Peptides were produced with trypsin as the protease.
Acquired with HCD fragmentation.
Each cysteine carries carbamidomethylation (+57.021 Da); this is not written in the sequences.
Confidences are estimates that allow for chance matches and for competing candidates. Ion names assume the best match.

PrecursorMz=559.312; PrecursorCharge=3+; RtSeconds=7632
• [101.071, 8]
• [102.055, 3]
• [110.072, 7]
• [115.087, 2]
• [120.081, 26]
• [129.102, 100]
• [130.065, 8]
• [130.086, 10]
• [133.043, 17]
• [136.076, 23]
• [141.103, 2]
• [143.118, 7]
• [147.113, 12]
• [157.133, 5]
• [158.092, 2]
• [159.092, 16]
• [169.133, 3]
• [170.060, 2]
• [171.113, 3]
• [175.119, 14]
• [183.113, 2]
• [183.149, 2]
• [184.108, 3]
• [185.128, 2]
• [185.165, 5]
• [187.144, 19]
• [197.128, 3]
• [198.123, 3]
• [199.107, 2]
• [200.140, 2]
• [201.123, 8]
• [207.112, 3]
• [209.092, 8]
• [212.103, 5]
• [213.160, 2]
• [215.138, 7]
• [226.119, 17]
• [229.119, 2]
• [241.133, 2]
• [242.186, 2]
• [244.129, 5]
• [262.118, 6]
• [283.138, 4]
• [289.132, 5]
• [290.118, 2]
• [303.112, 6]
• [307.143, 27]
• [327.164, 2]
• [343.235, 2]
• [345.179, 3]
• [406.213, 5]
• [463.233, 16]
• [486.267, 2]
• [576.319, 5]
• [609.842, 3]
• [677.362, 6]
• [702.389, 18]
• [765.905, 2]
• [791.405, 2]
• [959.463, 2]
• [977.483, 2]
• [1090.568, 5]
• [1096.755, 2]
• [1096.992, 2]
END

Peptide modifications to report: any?
No, none to report.

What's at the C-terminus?
K, lysine.

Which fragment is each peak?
[(147.11, "y1"), (307.14, "y2"), (406.21, "y3"), (463.23, "y4"), (576.32, "y5"), (677.36, "y6"), (791.41, "y7"), (977.48, "y8"), (1090.57, "y9"), (609.84, "y10++"), (244.13, "b2"), (345.18, "b3"), (129.10, "y1-H2O"), (130.09, "y1-NH3"), (289.13, "y2-H2O"), (290.12, "y2-NH3"), (959.46, "y8-H2O"), (226.12, "b2-H2O"), (327.16, "b3-H2O"), (343.24, "int(KTI)"), (133.04, "C(cam) immonium"), (159.09, "W immonium")]

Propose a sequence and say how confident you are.
1) DKTIKLWNTLGVCK	99%